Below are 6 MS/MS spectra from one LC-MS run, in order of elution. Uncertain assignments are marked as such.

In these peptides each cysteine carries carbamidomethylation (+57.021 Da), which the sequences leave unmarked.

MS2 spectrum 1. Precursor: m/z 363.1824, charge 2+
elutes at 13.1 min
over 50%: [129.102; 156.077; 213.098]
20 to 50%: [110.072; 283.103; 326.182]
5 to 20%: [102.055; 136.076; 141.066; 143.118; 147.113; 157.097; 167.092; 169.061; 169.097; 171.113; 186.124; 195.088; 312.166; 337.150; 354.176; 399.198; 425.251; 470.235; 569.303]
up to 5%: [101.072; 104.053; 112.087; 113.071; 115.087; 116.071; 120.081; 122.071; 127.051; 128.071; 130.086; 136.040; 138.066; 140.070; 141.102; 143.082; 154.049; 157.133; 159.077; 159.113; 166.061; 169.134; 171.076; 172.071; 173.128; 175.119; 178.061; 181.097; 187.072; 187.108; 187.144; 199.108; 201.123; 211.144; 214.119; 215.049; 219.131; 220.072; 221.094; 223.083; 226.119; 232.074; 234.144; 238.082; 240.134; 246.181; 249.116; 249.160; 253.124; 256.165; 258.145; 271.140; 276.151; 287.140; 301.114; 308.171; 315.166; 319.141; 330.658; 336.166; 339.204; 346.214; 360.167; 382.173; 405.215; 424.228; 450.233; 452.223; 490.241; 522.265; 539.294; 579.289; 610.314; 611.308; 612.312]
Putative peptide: unidentified

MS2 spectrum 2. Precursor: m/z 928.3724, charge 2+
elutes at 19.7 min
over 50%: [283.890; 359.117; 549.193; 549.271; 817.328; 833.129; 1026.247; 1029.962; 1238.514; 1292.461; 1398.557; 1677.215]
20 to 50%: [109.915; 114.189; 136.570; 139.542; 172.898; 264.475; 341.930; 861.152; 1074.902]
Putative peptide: NEDVCSCSTDTSEVPR
Certainty: toss-up
Interpreted peaks: 1238.51 y11 | 1398.56 y12 | 359.12 b3

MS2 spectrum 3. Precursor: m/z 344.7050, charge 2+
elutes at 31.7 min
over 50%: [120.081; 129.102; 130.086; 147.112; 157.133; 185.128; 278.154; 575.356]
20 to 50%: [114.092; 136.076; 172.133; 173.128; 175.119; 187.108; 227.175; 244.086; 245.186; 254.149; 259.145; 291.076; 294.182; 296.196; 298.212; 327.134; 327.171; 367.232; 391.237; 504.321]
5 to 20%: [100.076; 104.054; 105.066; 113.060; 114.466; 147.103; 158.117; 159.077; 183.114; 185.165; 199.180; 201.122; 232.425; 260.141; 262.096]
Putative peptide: no peptide assigned

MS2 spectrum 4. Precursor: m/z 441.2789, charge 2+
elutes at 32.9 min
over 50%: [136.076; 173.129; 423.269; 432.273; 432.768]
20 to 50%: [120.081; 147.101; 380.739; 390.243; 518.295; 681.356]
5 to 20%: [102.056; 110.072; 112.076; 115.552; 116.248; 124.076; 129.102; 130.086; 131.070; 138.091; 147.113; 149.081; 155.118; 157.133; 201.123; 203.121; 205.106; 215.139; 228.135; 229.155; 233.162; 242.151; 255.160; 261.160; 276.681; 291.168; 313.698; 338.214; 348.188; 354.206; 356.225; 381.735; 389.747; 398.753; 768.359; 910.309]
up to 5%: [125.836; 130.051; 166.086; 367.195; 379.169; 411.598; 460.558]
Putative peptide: no confident match

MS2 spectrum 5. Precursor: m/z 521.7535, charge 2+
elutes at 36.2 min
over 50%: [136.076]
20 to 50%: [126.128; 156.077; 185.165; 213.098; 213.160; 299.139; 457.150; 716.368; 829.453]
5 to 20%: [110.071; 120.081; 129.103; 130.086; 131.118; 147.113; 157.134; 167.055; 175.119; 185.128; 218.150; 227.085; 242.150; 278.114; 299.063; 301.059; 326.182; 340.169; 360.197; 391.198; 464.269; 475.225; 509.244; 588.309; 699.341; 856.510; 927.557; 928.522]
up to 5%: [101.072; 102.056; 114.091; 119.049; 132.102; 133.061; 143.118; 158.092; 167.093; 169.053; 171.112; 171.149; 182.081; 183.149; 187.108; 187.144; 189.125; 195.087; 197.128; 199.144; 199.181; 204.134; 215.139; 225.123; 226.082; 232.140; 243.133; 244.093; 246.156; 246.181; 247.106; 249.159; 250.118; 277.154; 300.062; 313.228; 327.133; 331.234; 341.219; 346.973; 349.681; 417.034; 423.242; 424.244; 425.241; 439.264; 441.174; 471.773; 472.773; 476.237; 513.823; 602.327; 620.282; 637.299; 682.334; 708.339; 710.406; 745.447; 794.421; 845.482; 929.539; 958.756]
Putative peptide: unknown

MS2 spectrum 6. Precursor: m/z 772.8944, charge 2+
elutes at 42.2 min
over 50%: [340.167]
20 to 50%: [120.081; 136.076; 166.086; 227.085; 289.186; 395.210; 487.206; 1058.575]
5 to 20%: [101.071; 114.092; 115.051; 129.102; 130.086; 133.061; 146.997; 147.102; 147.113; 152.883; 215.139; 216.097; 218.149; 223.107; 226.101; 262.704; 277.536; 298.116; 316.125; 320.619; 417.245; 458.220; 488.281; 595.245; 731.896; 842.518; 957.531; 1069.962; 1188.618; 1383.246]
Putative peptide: no reliable match

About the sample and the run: Organism: Homo sapiens. The study asks which human colorectal cancer cell surface receptor binds the Fusobacterium nucleatum adhesin RadD. Biotinylated membrane proteins from wild type or radD-deleted F. nucleatum were immobilised on streptavidin resin as bait and incubated with HCT116 cell membrane proteins. The bound proteins were then identified by mass spectrometry. Surface biotinylated F. nucleatum membrane proteins were bound to streptavidin agarose and incubated with HCT116 membrane proteins. Eluates were reduced, alkylated and trypsin digested, then analysed on a Q Exactive HF. The sample: strain: HCT116 (prey membrane proteins); material: streptavidin pull-down eluate; genotype: radD deletion F. nucleatum bait; treatment: bait: biotinylated F. nucleatum membrane proteins. enzyme=trypsin. Instrument: Q Exactive HF; fragmentation: HCD.